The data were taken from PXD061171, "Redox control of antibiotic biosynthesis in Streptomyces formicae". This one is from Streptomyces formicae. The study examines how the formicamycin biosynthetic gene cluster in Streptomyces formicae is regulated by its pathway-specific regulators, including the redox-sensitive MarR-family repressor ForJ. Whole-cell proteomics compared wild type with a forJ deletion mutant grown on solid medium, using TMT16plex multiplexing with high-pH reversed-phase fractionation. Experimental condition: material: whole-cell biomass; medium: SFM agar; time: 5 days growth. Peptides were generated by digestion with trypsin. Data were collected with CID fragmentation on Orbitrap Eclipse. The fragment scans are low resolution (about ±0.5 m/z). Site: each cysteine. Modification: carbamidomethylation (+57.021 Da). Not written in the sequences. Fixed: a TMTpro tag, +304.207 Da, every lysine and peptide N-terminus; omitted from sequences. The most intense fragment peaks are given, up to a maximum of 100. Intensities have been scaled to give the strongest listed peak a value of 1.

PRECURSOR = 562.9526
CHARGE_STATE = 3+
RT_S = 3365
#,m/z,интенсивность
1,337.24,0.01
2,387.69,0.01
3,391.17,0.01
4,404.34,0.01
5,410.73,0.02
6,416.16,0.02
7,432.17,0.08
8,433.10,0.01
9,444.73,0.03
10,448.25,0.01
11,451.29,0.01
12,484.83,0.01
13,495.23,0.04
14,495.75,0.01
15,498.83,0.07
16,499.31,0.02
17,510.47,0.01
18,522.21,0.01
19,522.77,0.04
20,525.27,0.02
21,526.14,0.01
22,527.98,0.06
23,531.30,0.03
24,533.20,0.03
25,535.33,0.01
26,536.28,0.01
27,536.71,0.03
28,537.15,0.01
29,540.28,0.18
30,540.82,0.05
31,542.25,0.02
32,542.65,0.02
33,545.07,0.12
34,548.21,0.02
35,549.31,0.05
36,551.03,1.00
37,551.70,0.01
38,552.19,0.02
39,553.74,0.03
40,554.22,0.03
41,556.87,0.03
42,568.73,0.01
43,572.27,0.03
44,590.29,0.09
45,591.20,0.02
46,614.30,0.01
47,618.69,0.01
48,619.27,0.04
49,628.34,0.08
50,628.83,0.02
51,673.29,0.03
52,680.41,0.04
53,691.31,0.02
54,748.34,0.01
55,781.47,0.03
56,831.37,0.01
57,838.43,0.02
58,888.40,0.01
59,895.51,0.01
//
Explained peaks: 432.17: y3; 433.10: y3 iso1; 498.83: b7(2+); 533.20: y4; 540.28: b8-H2O(2+); 549.31: b8(2+); 572.27: y5-H2O; 590.29: y5; 591.20: y5 iso1; 619.27: b10-H2O(2+); 628.34: b10(2+); 673.29: y6-H2O; 680.41: b3; 691.31: y6; 781.47: b4
Best match: VFETGGTTGTPCR - 99%
Chemical formula: C65[13C]7H116N18[15N]2O24S | Precursor error: -0.5 ppm | Explained intensity: 29% | Cleavages seen: 6 of 12 | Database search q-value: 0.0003 | From protein: EhpF (KY5_6965c, A0A291QKJ4) | Protein positions: 96-108 | Measured neutral mass: 1685.836 Da